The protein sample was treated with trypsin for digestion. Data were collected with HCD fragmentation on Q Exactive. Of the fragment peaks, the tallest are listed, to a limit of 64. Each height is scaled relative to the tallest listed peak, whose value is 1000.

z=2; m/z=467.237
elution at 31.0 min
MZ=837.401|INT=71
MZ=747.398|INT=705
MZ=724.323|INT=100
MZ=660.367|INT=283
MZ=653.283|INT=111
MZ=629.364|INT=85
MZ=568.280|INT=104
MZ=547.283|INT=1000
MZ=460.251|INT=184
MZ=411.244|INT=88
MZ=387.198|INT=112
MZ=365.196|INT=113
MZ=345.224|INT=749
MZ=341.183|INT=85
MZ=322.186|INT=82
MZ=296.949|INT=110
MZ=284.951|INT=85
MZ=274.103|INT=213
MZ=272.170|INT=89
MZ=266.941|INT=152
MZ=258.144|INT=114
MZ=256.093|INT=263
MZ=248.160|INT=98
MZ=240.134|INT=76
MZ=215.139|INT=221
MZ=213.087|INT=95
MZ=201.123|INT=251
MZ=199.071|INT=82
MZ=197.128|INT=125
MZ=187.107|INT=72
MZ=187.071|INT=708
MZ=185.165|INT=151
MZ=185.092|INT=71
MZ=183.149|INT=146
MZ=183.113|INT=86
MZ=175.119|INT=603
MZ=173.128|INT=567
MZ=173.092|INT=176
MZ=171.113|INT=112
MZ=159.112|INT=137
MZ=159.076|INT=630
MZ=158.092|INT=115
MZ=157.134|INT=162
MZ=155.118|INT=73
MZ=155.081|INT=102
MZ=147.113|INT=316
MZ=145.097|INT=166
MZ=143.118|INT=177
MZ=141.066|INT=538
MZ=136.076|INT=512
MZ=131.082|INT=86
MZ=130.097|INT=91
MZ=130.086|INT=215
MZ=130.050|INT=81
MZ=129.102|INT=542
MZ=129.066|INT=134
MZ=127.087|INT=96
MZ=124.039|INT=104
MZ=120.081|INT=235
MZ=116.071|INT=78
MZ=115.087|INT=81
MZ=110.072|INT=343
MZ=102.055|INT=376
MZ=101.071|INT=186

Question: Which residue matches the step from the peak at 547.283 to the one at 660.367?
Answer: Observed 113.084, residue mass 113.084, matched to leucine or isoleucine (L/I).

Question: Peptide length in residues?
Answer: A total of 9 residues.

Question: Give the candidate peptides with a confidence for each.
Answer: GESLSDGIR [near certain]

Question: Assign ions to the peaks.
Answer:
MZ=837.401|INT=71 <?>
MZ=747.398|INT=705 <y7>
MZ=724.323|INT=100 <?>
MZ=660.367|INT=283 <y6>
MZ=653.283|INT=111 <?>
MZ=629.364|INT=85 <?>
MZ=568.280|INT=104 <?>
MZ=547.283|INT=1000 <y5>
MZ=460.251|INT=184 <y4>
MZ=411.244|INT=88 <?>
MZ=387.198|INT=112 <?>
MZ=365.196|INT=113 <y7-H2O^2>
MZ=345.224|INT=749 <y3>
MZ=341.183|INT=85 <?>
MZ=322.186|INT=82 <?>
MZ=296.949|INT=110 <?>
MZ=284.951|INT=85 <?>
MZ=274.103|INT=213 <b3>
MZ=272.170|INT=89 <?>
MZ=266.941|INT=152 <?>
MZ=258.144|INT=114 <?>
MZ=256.093|INT=263 <b3-H2O>
MZ=248.160|INT=98 <?>
MZ=240.134|INT=76 <?>
MZ=215.139|INT=221 <?>
MZ=213.087|INT=95 <?>
MZ=201.123|INT=251 <?>
MZ=199.071|INT=82 <?>
MZ=197.128|INT=125 <?>
MZ=187.107|INT=72 <?>
MZ=187.071|INT=708 <b2>
MZ=185.165|INT=151 <?>
MZ=185.092|INT=71 <?>
MZ=183.149|INT=146 <?>
MZ=183.113|INT=86 <?>
MZ=175.119|INT=603 <y1>
MZ=173.128|INT=567 <?>
MZ=173.092|INT=176 <?>
MZ=171.113|INT=112 <?>
MZ=159.112|INT=137 <?>
MZ=159.076|INT=630 <a2>
MZ=158.092|INT=115 <y1-NH3>
MZ=157.134|INT=162 <?>
MZ=155.118|INT=73 <?>
MZ=155.081|INT=102 <?>
MZ=147.113|INT=316 <?>
MZ=145.097|INT=166 <?>
MZ=143.118|INT=177 <?>
MZ=141.066|INT=538 <?>
MZ=136.076|INT=512 <?>
MZ=131.082|INT=86 <?>
MZ=130.097|INT=91 <?>
MZ=130.086|INT=215 <?>
MZ=130.050|INT=81 <?>
MZ=129.102|INT=542 <?>
MZ=129.066|INT=134 <?>
MZ=127.087|INT=96 <?>
MZ=124.039|INT=104 <?>
MZ=120.081|INT=235 <?>
MZ=116.071|INT=78 <?>
MZ=115.087|INT=81 <?>
MZ=110.072|INT=343 <?>
MZ=102.055|INT=376 <imm. E>
MZ=101.071|INT=186 <?>

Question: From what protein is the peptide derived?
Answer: Midkine and pleiotrophin 2, isoform D (miple2, M9PDI0), residues 27 to 35.